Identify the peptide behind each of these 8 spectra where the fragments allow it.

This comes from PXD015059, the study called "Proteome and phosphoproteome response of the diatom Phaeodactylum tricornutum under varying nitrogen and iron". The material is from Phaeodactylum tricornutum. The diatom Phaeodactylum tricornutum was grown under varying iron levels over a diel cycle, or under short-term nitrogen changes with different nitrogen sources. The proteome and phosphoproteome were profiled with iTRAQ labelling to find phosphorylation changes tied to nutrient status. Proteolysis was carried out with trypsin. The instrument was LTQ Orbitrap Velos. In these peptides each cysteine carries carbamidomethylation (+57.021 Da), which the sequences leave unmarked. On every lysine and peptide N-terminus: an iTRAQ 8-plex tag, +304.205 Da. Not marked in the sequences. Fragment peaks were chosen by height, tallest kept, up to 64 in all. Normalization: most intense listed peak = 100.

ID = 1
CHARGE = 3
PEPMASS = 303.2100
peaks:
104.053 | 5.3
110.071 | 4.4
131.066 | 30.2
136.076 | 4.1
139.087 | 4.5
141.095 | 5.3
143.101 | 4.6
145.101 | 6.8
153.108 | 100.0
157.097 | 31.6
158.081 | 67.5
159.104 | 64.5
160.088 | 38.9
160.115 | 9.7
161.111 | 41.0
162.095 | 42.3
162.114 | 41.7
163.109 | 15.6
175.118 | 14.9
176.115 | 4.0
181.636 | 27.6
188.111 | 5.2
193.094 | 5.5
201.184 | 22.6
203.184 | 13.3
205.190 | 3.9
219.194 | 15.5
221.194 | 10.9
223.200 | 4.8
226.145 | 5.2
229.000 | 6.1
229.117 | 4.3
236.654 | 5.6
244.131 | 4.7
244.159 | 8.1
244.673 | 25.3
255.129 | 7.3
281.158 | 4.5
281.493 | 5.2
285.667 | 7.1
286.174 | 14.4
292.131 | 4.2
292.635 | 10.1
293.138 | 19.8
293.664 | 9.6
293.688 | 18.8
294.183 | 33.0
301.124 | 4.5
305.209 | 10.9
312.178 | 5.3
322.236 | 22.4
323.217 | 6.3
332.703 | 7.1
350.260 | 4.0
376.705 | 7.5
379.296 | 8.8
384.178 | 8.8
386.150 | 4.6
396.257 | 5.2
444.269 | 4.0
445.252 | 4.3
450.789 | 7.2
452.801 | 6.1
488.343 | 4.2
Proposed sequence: no confident match

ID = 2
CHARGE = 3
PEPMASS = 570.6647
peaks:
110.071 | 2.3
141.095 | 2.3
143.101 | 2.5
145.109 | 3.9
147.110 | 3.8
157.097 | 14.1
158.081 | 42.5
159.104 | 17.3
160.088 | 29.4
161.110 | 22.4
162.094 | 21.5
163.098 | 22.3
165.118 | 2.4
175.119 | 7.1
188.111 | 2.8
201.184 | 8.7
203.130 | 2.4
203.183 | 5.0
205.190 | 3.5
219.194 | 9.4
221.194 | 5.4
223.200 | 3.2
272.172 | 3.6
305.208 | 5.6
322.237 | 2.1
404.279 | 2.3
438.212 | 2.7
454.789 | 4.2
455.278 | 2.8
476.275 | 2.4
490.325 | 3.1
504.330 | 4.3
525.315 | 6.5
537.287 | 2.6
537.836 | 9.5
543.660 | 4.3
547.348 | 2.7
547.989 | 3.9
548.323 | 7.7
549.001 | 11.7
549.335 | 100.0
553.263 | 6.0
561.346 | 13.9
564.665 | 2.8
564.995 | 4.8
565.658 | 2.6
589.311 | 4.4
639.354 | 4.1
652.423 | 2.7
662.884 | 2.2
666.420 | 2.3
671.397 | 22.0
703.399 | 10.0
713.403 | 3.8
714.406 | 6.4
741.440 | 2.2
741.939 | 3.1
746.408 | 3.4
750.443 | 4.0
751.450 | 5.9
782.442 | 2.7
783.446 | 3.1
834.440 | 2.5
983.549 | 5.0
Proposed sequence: no confident match

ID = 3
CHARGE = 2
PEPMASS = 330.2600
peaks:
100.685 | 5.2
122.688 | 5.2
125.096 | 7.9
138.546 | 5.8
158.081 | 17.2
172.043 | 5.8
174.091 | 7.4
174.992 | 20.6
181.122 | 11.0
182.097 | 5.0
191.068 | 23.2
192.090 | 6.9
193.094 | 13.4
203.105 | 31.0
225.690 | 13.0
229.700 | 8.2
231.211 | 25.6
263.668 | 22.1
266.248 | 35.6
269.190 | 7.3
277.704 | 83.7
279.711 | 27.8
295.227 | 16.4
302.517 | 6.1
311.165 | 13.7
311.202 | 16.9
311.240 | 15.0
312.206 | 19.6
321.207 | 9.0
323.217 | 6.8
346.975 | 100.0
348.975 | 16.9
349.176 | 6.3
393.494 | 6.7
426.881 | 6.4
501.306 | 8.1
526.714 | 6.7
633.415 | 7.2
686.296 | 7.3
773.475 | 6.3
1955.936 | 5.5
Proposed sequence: unassigned

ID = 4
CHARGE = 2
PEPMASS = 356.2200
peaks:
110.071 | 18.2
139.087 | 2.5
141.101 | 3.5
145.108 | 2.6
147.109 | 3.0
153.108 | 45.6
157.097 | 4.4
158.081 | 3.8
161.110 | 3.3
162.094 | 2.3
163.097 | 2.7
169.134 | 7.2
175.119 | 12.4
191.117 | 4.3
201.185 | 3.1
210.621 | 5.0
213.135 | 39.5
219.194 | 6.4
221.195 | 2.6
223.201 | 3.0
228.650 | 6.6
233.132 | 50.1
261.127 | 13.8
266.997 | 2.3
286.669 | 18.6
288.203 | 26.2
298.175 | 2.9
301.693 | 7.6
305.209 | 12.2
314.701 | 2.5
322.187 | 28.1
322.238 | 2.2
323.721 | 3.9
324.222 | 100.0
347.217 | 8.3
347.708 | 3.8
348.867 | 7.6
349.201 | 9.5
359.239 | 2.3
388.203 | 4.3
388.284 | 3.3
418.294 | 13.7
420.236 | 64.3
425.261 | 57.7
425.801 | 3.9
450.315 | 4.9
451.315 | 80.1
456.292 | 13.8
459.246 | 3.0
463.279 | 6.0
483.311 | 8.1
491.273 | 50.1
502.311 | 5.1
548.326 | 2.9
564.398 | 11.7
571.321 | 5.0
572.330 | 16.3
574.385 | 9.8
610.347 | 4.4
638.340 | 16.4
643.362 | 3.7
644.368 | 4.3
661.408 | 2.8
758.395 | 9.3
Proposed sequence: no reliable match

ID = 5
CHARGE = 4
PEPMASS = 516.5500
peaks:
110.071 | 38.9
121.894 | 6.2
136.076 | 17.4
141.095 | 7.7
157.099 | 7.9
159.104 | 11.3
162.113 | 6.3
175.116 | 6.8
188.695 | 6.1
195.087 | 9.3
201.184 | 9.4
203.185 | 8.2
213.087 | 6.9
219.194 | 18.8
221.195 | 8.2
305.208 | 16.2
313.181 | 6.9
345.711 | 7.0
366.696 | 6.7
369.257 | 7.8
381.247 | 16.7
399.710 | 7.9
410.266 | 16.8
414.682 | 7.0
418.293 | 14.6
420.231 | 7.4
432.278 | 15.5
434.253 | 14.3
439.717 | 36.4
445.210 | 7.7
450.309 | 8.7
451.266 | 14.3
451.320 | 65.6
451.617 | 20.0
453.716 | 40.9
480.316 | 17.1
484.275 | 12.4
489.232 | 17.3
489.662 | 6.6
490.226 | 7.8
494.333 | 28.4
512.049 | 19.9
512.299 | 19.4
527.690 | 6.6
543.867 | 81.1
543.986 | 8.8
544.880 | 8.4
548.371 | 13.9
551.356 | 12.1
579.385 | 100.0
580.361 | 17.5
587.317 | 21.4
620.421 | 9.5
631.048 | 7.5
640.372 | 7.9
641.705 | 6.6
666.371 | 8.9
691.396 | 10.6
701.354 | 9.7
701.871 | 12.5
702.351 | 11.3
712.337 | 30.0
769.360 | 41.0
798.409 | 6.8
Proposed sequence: EYDGHAVAIRVPK, probable, 95%
Peak annotations:
579.385,y8 2+
543.867,y7 2+
451.320,y1
769.360,b4
453.716,b5 2+
110.071,imm(H)
712.337,b3
494.333,y6 2+
512.049,parent-H2O 4+
512.299,parent-NH3 4+
136.076,imm(Y)
489.232,b6 2+
432.278,y9 3+
434.253,b1
548.371,y2
195.087,GH internal
543.986,y12 3+
450.309,y5-NH3 2+
369.257,IRV internal

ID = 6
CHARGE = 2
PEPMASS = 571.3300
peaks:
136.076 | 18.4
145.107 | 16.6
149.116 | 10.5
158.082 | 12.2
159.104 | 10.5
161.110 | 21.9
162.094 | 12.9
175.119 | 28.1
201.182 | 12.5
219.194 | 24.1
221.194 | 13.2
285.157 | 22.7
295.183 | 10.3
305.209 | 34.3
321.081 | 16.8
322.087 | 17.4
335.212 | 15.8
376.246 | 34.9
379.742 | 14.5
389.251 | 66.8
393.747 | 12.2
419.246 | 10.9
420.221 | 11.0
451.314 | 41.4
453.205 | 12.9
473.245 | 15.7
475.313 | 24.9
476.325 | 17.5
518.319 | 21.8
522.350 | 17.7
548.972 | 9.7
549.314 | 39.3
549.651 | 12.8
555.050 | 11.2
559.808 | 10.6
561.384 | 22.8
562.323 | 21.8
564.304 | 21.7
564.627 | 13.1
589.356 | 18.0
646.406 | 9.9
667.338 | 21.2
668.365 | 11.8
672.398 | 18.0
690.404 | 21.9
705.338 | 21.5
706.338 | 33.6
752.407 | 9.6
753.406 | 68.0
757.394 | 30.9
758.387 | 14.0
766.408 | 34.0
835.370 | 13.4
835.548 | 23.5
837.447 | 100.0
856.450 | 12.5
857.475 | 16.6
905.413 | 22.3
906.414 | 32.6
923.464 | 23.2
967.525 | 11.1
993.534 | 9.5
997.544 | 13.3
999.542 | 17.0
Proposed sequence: no reliable match

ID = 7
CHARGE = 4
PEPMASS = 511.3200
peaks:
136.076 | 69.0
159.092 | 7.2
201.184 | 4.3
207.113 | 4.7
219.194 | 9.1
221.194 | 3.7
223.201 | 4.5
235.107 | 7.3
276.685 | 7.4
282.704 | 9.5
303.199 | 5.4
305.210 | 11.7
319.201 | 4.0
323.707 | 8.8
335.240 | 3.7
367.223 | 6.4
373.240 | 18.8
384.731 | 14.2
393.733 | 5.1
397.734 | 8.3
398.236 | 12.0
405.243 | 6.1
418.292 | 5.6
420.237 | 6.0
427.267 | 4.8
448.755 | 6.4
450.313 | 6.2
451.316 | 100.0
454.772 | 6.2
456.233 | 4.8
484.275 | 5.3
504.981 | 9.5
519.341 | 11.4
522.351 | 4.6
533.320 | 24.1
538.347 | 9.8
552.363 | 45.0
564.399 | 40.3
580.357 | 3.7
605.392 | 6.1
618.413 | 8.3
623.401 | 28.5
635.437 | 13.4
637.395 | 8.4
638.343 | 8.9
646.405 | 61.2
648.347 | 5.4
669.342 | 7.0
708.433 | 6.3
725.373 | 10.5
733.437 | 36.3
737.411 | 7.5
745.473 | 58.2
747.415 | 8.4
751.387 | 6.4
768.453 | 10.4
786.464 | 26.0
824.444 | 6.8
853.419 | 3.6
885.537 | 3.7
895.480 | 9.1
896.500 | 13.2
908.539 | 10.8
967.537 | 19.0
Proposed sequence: EVIVDVKEAK, favoured, 70%
Peak annotations:
451.316,y1
646.405,b3
745.473,b4
533.320,b2
305.210,whole tag
618.413,a3
522.351,y2

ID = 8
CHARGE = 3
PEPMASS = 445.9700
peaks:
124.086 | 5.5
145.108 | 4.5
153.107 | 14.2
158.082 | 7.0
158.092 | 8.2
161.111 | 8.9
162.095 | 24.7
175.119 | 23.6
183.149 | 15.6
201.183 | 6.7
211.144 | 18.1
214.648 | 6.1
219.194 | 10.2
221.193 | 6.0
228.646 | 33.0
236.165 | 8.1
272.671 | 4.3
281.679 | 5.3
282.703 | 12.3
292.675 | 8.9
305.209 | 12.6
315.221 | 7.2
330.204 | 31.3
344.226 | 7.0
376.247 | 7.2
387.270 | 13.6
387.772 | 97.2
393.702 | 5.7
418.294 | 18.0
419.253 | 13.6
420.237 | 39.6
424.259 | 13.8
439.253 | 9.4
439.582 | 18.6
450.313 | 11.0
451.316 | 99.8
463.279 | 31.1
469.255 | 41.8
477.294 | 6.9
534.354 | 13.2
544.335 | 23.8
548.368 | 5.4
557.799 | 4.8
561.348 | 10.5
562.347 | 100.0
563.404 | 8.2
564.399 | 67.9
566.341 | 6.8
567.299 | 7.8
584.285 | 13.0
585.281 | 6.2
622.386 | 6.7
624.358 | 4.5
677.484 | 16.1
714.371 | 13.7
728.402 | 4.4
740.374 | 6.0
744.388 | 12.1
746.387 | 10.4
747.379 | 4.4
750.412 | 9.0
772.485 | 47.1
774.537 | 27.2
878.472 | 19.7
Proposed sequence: ASVPLIK, probable, 90%
Peak annotations:
562.347,b3
451.316,y1
387.772,y4 2+
564.399,y2
772.485,b5
463.279,b2
774.537,y4
544.335,b3-H2O
211.144,PL internal
677.484,y3
183.149,PL-CO internal
534.354,a3
305.209,whole tag
282.703,y2 2+
376.247,b1